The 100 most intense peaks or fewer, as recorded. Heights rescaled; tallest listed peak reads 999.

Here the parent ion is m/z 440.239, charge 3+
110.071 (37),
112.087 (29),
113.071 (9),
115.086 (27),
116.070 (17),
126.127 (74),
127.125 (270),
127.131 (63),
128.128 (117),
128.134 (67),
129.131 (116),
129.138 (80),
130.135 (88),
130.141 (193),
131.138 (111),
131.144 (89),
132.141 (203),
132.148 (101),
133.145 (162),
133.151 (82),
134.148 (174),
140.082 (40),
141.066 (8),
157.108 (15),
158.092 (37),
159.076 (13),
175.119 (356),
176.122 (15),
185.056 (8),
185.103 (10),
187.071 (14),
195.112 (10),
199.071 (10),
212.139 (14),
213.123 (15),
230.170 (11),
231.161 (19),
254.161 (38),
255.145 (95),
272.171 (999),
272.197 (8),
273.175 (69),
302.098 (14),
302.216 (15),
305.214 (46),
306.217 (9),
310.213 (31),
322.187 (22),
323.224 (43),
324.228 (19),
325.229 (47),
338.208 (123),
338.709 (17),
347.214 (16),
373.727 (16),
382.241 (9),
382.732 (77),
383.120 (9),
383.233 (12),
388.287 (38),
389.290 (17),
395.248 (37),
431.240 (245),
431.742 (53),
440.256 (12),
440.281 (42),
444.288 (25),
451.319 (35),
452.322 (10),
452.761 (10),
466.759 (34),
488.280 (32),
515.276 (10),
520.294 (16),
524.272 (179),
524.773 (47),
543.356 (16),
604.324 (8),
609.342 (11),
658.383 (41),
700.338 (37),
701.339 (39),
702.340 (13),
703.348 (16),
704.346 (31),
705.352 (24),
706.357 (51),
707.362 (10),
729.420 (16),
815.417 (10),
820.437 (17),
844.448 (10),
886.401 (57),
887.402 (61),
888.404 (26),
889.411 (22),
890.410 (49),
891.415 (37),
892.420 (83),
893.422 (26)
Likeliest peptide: [+304.2071]-RVDADADPR (near certain)
Mods: a TMTpro tag on the N-terminus
Molecular formula: C48[13C]7H92N16[15N]2O19
Calculated mass: 1317.6962 Da
Bonds covered: 7 of 8
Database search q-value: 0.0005
Taxon: Homo sapiens
Fragment ions: immonium R-NH3 (112.087) | reporter (126.127) | reporter (127.125) | reporter (127.131) | reporter (128.128) | reporter (128.134) | reporter (129.131) | reporter (129.138) | reporter (130.135) | reporter (130.141) | reporter (131.138) | reporter (131.144) | reporter (132.141) | reporter (132.148) | reporter (133.145) | reporter (133.151) | reporter (134.148) | y1-H2O+ (157.108) | y1-NH3+ (158.092) | int(DA-CO) (159.076) | y1+ (175.119) | y1+ isotope (176.122) | int(DA) (187.071) | b1++ (231.161) | y2-H2O+ (254.161) | y2-NH3+ (255.145) | y2+ (272.171) | y2+ isotope (273.175) | int(DAD) (302.098) | cleaved tag (305.214) | cleaved tag isotope (306.217) | b3++ (338.208) | b3++ isotope (338.709) | b4++ (373.727) | b5++ (431.240) | b5++ isotope (431.742) | b6++ (466.759) | b7++ (524.272) | b7++ isotope (524.773) | b2-NH3+ (543.356) | b3-NH3+ (658.383) | b4-NH3+ (729.420) | b5-NH3+ (844.448)

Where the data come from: The origin of the sample is Homo sapiens. The proteins underwent trypsin digestion. Spectra were acquired by HCD fragmentation; the instrument was Orbitrap Exploris 480.